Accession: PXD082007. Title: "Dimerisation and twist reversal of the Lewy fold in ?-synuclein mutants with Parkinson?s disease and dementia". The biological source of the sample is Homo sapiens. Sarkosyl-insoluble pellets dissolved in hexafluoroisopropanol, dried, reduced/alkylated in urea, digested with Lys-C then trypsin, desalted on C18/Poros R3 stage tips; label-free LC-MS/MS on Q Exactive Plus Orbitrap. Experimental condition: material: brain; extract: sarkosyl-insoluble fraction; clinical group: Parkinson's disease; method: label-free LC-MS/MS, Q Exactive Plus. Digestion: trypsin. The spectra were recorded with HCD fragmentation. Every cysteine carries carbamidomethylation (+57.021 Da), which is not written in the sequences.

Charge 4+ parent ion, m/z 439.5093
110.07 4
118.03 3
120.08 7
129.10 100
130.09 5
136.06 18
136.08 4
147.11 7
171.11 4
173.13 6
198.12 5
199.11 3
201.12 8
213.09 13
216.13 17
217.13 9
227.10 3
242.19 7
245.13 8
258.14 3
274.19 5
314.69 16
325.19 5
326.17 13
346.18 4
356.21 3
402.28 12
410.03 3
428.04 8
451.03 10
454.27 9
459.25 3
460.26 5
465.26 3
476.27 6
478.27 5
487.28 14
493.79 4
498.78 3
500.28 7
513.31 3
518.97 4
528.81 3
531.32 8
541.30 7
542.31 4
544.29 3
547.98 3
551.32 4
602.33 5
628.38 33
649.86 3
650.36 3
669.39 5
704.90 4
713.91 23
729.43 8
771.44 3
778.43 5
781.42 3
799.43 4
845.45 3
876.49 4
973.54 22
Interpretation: ISKPDLKPFTPEVRK
ID confidence: near certain
Calculated mass: 1754.0091 Da
Error: -0.5 ppm
Explained intensity: 77%
Taxon: Homo sapiens
Neutral mass: 1754.008 Da
Order not shown by the fragments: P4-D5, V13-R14
Labelled peaks:
110.07 4 unassigned
118.03 3 unassigned
120.08 7 imm. F
129.10 100 y1-H2O
130.09 5 y1-NH3
136.06 18 unassigned
136.08 4 unassigned
147.11 7 y1
171.11 4 TP-CO internal
173.13 6 a2
198.12 5 SK-H2O internal
199.11 3 TP internal
201.12 8 b2
213.09 13 PD internal
216.13 17 SK internal
217.13 9 PF-CO internal
227.10 3 PE internal
242.19 7 LK internal
245.13 8 PF internal
258.14 3 unassigned
274.19 5 unassigned
314.69 16 y5++
325.19 5 y8+++
326.17 13 PDL internal
346.18 4 PFT internal
356.21 3 y6-H2O++
402.28 12 y3
410.03 3 unassigned
428.04 8 unassigned
451.03 10 unassigned
454.27 9 KPDL internal
459.25 3 unassigned
460.26 5 unassigned
465.26 3 unassigned
476.27 6 y12+++
478.27 5 y8-H2O++
487.28 14 y8++
493.79 4 unassigned
498.78 3 unassigned
500.28 7 unassigned
513.31 3 y4-H2O
518.97 4 y13+++
528.81 3 unassigned
531.32 8 y4
541.30 7 b5
542.31 4 unassigned
544.29 3 unassigned
547.98 3 y14+++
551.32 4 y9++
602.33 5 unassigned
628.38 33 y5
649.86 3 unassigned
650.36 3 unassigned
669.39 5 unassigned
704.90 4 y12-H2O++
713.91 23 y12++
729.43 8 y6
771.44 3 unassigned
778.43 5 unassigned
781.42 3 unassigned
799.43 4 unassigned
845.45 3 unassigned
876.49 4 y7
973.54 22 y8